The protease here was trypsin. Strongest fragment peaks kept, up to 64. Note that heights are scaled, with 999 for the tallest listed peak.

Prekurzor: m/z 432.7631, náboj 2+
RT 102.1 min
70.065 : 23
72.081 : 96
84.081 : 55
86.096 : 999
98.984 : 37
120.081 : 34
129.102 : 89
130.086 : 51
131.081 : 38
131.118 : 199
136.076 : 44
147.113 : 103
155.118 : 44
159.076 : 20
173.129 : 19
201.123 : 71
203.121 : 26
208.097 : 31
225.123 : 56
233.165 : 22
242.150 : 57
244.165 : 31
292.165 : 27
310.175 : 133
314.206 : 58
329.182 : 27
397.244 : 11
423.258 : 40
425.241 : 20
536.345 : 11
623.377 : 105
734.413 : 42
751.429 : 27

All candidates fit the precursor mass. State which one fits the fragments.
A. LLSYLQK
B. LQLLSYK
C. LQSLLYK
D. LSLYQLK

Answer: C
Matched b and y ions by option: 3 for A, 5 for B, 8 for C and 4 for D.

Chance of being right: 99%
Peaks accounted for:
* 84.081 = immonium K-NH3
* 86.096 = immonium L/I
* 129.102 = y1-H2O
* 130.086 = y1-NH3
* 136.076 = immonium Y
* 147.113 = y1
* 173.129 = internal SL-CO
* 201.123 = internal SL
* 225.123 = b2-NH3
* 242.150 = b2
* 292.165 = y2-H2O
* 310.175 = y2
* 314.206 = internal SLL
* 329.182 = b3
* 423.258 = y3
* 425.241 = b4-NH3
* 536.345 = y4
* 623.377 = y5
* 734.413 = y6-NH3
* 751.429 = y6